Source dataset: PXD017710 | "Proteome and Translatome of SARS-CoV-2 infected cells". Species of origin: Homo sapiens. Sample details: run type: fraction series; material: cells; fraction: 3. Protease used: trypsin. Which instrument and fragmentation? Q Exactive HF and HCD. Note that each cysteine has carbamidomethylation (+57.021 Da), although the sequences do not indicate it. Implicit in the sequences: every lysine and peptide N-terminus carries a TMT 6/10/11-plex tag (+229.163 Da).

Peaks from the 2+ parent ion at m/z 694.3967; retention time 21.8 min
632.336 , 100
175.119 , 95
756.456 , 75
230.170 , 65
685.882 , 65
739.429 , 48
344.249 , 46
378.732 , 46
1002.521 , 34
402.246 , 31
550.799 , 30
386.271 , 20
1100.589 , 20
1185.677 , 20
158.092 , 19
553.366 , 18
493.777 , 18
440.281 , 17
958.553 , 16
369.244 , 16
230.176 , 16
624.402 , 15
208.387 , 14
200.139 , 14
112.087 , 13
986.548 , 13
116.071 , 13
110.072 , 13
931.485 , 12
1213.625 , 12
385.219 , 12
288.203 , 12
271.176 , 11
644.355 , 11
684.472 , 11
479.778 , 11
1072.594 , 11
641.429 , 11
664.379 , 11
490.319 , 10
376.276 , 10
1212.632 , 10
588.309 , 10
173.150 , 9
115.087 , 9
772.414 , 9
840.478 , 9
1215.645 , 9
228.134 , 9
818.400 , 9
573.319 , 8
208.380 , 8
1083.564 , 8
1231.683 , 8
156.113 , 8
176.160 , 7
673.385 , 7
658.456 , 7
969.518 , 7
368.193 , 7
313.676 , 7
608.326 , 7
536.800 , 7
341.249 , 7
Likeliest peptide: RALADTENLR, secure, 99%
Modifications: only the fixed ones | Explained intensity: 71% | Bond coverage: 8 of 9 | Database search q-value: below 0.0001 | Protein match: GrpE protein homolog 1, mitochondrial (GRPEL1, Q9HAV7) | Taxon: Homo sapiens | Neutral mass: 1386.779 Da | Order not fixed by the main ion series: T6-E7
Interpreted peaks: 112.087 imm(R-NH3), 158.092 y1-NH3, 175.119 y1, 200.139 internal NL-CO, 228.134 internal NL, 230.170 whole tag, 271.176 y2-NH3, 288.203 y2, 378.732 b5++, 385.219 y3-NH3, 386.271 b1, 402.246 y3, 440.281 b2-NH3, 493.777 b7++, 550.799 b8++, 553.366 b3-NH3, 624.402 b4-NH3, 632.336 y5, 641.429 b4, 685.882 precursor-NH3++, 739.429 b5-NH3, 756.456 b5, 818.400 y7, 840.478 b6-NH3, 931.485 y8, 958.553 a7, 969.518 b7-NH3, 986.548 b7, 1002.521 y9, 1072.594 a8, 1083.564 b8-NH3, 1100.589 b8